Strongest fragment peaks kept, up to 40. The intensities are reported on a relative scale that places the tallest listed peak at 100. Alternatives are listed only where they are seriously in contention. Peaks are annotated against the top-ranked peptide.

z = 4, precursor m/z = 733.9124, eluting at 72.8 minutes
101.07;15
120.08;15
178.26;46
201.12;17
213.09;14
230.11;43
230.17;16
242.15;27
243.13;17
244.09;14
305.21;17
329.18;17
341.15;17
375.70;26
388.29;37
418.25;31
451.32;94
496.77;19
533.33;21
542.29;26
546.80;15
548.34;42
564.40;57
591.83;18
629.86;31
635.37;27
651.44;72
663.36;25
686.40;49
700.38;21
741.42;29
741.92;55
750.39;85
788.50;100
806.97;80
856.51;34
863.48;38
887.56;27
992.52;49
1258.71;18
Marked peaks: 451.32 = y1 +K(+304.21), 564.40 = y2 +L, 651.44 = y3 +S, 788.50 = y4 +H, 887.56 = y5 +V, 1258.71 = y8 +NEQ, 629.86 = y8(2+), 686.40 = y9(2+) +L, 806.97 = y11(2+) +IQ, 856.51 = y12(2+) +V, 635.37 = b3 +SDK(+304.21), 750.39 = b4 +D, 375.70 = b4(2+), 863.48 = b5 +L, 992.52 = b6 +E, 496.77 = b6(2+), 741.42 = y10-H2O(2+), 741.92 = y10-NH3(2+), 201.12 = internal SL, 230.11 = internal TQ, 242.15 = internal IQ, 243.13 = internal LE, 244.09 = internal NE, 329.18 = internal TQV, 548.34 = internal DK(+304.21), 663.36 = internal DK(+304.21)D, 101.07 = imm(Q), 305.21 = cleaved tag
Call: SDK(+304.21)DLETQVIQLNEQVHSLK(+304.21) [0.99]
Molecular formula: C115[13C]14H216N30[15N]4O42
Share of listed intensity explained: 80%
Backbone bonds with an ion: 13 of 19
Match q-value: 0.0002
Protein: Microtubule-associated protein RP/EB family member 2 (Mapre2, Q8R001)
Location: 235-254
Taxon: Mus musculus
Neutral mass: 2931.620 Da

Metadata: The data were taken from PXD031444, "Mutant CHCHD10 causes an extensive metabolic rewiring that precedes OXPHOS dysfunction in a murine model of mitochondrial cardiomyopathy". In terms of species, the sample is from Mus musculus. Conditions of this sample: material: heart. The protease here was trypsin. Which instrument and fragmentation? Orbitrap Fusion Lumos and HCD.